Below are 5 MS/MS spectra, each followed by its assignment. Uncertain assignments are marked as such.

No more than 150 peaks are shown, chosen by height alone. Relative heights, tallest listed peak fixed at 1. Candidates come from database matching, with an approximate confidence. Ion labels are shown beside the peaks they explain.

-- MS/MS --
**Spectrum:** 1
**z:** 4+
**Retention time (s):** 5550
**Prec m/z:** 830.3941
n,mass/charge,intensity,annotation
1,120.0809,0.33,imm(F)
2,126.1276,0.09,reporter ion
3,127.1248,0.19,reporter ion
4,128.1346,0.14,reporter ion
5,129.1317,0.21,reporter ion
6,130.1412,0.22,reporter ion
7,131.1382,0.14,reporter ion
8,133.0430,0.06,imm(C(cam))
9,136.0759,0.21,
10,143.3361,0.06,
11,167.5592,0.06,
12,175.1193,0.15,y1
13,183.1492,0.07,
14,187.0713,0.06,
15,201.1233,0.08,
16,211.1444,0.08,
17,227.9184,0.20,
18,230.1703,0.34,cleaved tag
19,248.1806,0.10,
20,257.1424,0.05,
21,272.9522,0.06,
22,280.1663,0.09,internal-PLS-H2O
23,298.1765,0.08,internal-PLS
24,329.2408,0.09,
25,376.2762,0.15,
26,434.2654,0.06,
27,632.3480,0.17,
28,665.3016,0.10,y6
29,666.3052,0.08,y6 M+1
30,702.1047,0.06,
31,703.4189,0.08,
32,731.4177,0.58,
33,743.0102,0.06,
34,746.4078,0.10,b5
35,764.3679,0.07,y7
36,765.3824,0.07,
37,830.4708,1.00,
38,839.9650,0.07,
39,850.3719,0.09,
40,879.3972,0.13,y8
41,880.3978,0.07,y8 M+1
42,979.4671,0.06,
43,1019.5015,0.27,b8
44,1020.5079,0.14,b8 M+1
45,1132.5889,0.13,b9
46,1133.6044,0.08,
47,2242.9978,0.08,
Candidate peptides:
- [TMT6plex]-LMSANASDLPLSIEC[Carbamidomethyl]FMNDVDVSGTMNR via the M+2 peak	90%
Matched intensity: 45%
Backbone bonds with an ion: 7 of 27

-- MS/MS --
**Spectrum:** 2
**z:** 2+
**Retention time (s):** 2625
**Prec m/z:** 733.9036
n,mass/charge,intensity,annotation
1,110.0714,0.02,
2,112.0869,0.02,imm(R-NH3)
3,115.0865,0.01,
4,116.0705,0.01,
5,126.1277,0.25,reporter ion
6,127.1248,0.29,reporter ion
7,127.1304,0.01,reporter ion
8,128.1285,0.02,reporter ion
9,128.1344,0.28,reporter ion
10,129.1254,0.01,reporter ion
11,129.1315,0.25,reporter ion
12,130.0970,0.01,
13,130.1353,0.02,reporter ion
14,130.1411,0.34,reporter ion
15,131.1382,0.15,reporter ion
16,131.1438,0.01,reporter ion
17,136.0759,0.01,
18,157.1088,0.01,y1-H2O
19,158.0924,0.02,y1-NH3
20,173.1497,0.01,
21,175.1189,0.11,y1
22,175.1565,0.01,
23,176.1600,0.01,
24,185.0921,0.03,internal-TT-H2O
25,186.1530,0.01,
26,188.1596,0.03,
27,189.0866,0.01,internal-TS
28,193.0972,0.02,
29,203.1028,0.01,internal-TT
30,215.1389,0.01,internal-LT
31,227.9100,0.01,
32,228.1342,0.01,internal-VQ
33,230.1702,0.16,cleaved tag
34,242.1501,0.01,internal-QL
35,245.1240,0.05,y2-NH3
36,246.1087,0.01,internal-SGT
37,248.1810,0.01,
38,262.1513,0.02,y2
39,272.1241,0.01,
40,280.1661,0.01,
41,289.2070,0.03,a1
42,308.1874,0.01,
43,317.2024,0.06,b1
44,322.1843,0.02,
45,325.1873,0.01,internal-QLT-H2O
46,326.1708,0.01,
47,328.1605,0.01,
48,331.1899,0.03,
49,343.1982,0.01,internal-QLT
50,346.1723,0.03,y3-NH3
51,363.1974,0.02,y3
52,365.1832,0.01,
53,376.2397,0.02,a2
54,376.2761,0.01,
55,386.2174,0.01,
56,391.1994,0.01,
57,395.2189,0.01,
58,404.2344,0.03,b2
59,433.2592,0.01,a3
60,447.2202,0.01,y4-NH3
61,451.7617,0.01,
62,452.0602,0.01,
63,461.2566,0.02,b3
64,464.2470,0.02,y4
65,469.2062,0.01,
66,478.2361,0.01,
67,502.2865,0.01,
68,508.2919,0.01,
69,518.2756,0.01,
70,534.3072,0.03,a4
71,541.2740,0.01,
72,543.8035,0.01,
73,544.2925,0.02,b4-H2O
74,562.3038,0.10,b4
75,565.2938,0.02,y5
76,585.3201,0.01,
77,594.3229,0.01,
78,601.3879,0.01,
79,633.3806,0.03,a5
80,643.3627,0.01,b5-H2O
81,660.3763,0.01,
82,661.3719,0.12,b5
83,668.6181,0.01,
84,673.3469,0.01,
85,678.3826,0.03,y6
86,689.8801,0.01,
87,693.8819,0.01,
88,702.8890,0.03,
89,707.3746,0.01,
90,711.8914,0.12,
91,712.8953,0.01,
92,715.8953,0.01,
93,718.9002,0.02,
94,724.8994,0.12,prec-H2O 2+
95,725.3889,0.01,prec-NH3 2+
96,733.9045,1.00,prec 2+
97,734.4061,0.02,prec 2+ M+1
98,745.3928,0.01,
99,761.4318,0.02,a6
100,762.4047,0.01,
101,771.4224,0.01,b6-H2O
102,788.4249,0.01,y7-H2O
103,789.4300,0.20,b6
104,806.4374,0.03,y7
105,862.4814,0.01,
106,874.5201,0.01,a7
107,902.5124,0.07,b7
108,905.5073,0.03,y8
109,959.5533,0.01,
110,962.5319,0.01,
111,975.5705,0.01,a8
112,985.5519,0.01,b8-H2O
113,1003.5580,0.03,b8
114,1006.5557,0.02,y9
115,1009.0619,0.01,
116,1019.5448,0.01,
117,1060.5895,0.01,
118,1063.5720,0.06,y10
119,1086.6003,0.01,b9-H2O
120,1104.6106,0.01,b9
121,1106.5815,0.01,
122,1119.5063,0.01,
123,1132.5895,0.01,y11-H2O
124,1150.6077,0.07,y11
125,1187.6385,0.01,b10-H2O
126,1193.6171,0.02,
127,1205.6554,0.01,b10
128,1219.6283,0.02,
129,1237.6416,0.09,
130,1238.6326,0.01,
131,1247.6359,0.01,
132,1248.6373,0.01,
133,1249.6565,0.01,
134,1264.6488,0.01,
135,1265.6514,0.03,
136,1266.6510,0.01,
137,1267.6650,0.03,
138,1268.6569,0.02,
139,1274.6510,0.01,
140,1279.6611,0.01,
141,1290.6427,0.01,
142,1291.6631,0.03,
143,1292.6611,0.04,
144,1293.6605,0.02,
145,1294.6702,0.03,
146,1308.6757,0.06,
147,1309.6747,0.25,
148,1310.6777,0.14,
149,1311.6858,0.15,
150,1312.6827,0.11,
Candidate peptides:
- [TMT6plex]-SSGTVQLTTTSR	99%
Matched intensity: 71%
Backbone bonds with an ion: 11 of 11

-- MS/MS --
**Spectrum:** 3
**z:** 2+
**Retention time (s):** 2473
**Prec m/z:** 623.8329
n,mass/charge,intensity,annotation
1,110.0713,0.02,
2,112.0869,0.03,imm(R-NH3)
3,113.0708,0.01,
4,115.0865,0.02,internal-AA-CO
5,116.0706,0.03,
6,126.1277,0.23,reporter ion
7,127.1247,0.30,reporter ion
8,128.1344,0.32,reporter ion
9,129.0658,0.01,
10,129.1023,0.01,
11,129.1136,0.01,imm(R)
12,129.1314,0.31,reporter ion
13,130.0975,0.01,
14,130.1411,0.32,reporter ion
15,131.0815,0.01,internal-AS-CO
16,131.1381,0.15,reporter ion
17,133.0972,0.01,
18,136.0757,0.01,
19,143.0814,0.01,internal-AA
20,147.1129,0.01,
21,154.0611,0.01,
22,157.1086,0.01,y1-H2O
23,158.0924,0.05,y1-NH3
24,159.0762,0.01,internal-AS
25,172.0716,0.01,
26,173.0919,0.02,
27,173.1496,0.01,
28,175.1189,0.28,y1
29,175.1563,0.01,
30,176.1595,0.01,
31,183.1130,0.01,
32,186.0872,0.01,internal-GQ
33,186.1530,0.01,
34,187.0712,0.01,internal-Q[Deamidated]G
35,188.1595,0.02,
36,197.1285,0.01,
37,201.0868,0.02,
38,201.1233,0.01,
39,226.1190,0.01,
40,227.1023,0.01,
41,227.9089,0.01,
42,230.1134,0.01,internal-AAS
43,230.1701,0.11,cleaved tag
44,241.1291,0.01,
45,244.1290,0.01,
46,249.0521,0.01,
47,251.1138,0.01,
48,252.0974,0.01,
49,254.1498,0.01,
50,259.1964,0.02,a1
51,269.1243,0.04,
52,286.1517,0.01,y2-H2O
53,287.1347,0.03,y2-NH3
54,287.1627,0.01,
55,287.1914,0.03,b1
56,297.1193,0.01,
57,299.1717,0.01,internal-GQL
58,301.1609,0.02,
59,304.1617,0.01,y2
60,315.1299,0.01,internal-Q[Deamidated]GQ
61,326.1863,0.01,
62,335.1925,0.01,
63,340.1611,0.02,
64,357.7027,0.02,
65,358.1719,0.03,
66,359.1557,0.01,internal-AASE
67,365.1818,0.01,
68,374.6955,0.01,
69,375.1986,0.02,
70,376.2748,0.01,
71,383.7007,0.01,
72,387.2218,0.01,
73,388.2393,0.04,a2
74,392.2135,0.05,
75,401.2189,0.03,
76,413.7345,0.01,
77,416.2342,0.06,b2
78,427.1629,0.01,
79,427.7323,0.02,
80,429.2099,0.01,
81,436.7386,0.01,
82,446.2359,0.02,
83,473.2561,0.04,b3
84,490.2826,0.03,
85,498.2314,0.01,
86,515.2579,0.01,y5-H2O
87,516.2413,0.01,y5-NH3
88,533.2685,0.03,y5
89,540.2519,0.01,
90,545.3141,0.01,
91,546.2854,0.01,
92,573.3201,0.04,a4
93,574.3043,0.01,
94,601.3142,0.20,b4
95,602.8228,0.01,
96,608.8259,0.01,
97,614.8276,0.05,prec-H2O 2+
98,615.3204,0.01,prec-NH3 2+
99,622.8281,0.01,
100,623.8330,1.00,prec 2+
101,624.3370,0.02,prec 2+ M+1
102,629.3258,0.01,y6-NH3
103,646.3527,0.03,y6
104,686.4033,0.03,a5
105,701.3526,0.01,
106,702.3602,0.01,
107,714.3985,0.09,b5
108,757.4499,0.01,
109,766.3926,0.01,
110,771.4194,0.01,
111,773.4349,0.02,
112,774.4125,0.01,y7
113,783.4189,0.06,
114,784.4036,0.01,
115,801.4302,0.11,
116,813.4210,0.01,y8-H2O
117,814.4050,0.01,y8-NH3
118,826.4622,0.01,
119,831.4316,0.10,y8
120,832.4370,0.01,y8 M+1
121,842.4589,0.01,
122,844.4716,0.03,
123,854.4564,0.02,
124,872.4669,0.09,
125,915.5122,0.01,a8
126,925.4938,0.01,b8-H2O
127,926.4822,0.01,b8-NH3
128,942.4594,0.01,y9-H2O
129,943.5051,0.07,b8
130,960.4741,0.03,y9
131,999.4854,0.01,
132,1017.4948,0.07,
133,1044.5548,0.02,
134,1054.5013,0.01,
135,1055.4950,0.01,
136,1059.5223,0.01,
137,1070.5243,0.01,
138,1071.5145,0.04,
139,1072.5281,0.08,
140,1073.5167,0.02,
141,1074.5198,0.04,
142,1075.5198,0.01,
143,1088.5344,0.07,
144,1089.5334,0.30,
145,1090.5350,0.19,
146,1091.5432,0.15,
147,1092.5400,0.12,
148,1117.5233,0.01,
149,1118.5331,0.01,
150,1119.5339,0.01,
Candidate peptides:
- [TMT6plex]-GQ[Deamidated]GQLAASER	40%
- [TMT6plex]-GGQ[Deamidated]QLASAER	30%
- something else	30%

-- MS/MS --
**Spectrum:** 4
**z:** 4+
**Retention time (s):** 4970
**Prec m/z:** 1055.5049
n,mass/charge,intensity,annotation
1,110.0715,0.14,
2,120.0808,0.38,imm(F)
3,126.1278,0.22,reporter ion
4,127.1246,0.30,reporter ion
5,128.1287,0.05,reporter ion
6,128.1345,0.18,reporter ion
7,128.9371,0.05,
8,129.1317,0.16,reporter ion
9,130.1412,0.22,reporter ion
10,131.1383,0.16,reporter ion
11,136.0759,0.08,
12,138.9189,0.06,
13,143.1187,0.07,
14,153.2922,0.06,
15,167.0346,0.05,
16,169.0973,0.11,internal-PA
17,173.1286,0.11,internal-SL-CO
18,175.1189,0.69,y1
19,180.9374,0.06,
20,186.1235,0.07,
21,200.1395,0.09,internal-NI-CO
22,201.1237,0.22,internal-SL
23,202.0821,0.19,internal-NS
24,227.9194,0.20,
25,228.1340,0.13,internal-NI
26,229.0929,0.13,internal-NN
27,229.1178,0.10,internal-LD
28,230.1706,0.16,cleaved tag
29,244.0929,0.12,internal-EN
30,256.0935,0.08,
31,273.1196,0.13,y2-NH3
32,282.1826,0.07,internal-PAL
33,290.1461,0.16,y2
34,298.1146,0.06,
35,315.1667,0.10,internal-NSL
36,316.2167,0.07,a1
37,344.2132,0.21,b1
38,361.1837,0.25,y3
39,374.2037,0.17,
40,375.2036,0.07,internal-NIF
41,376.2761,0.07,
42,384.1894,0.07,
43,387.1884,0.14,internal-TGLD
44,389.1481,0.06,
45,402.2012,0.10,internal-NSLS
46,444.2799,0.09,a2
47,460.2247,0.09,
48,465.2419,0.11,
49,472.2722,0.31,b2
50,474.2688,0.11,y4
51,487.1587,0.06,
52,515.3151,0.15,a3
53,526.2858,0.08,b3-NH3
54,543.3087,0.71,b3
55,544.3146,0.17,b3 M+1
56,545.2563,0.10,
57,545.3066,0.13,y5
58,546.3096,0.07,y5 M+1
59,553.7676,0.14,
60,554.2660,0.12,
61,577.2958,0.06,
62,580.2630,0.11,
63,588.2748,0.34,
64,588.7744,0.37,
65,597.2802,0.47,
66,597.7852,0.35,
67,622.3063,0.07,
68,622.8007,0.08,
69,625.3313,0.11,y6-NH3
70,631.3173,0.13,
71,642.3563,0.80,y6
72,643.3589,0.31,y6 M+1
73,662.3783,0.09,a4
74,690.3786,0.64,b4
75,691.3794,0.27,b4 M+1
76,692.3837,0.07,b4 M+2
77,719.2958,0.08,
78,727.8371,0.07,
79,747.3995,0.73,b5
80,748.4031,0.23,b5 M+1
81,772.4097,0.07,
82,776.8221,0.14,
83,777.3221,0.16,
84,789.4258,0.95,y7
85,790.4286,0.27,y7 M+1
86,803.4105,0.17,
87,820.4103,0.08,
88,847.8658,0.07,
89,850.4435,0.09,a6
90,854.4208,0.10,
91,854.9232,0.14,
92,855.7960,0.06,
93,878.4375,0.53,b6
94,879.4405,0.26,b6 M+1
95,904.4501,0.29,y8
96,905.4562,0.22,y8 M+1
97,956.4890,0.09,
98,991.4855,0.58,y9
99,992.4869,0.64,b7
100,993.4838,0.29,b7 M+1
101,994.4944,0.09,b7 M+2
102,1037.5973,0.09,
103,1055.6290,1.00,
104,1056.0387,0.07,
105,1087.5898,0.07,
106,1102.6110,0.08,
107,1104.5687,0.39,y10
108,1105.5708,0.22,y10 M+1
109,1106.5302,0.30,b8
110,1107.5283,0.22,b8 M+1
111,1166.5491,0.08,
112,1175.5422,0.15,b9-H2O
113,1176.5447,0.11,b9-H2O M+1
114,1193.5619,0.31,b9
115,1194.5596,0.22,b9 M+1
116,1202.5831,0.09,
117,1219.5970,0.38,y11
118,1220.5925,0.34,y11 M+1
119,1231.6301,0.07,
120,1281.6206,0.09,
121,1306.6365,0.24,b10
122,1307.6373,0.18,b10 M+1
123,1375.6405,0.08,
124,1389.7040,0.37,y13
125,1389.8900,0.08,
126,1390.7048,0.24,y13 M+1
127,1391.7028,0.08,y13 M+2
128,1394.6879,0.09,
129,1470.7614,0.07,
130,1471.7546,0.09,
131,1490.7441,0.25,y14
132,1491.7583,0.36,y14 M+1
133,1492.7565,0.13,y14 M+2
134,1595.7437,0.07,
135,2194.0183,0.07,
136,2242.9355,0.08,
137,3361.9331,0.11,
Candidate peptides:
- [TMT6plex]-NQAFGMNNSLSSNIFNGTDGSENVTGLDLSDFPALADR via the M+1 peak	95%
Matched intensity: 71%
Backbone bonds with an ion: 23 of 37

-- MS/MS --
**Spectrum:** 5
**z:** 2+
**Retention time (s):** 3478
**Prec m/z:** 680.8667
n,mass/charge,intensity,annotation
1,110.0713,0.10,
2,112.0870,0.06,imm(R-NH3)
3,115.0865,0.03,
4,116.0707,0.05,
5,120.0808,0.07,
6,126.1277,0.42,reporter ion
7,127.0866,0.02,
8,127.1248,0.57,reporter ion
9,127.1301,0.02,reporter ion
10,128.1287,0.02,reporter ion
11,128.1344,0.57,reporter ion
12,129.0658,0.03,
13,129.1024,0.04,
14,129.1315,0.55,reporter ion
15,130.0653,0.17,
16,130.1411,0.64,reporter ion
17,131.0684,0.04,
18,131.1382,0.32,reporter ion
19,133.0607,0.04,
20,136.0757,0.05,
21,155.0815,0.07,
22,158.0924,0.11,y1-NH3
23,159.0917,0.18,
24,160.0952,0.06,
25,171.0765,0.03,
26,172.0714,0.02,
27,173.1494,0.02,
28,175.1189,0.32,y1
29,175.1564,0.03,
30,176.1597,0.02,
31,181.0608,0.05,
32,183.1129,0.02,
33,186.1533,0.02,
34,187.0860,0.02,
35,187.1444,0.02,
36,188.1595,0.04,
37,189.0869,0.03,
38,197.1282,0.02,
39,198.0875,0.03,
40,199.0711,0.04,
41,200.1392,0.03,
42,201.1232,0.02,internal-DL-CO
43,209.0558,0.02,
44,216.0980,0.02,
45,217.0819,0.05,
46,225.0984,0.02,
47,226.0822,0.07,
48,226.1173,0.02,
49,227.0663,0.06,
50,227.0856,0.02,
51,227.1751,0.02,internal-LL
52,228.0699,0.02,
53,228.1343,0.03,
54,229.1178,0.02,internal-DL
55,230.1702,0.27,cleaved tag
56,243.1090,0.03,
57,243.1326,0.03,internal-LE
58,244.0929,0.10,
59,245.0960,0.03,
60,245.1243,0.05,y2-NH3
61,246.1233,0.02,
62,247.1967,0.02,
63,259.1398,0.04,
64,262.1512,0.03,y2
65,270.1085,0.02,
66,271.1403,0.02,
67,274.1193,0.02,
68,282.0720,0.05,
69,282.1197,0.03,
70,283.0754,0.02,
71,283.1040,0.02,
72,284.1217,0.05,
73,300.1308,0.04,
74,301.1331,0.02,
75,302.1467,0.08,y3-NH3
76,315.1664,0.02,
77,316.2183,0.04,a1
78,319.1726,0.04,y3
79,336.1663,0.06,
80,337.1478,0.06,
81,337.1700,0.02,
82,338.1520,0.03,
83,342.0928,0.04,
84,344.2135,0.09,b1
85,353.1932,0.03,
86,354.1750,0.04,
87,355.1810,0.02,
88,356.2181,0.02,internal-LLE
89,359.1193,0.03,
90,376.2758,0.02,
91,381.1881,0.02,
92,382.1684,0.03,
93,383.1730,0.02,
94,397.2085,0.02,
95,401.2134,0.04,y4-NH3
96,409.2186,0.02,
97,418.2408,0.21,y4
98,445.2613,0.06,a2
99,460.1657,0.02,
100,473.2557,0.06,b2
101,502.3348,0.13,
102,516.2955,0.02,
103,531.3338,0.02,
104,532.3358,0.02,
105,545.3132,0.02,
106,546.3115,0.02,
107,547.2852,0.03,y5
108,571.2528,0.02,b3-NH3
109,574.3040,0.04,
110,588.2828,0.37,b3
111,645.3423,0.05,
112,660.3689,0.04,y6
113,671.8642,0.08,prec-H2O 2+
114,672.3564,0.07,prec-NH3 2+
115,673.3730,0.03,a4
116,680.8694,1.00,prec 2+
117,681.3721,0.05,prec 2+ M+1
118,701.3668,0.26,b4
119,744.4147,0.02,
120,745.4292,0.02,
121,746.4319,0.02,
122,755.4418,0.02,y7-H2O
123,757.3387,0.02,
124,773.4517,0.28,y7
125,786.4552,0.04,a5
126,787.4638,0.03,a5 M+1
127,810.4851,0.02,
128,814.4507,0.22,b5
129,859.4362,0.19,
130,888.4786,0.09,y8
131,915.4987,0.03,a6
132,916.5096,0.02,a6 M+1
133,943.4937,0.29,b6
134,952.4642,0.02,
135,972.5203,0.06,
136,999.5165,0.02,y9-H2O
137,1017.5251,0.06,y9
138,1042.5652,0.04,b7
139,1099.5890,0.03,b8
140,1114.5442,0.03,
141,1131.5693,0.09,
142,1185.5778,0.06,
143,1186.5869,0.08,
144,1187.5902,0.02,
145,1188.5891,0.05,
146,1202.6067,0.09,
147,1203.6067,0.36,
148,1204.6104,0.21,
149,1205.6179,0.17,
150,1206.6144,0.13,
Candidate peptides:
- [TMT6plex]-NEDLLEVGSR	99%
Matched intensity: 62%
Backbone bonds with an ion: 9 of 9

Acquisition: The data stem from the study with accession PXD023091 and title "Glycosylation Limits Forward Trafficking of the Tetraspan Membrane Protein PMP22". This sample is of Homo sapiens origin. The study asks how N-glycosylation and ER quality control factors limit plasma membrane trafficking of PMP22 and its Charcot-Marie-Tooth disease variants. Myc-tagged wild type, glycosylation-deficient N41Q and unstable L16P PMP22 were expressed in HEK293 cells and co-immunoprecipitated with anti-myc beads; interacting proteins were quantified by TMT 6-plex against mock (untagged) controls. Sample details: strain: HEK293; material: cell lysate; treatment: anti-myc co-immunoprecipitation (PMP22 bait); extract: anti-myc immunoprecipitate; method: TMT 6-plex, MudPIT LC-MS/MS. The proteins were cleaved with trypsin. MS2 fragmentation method: HCD.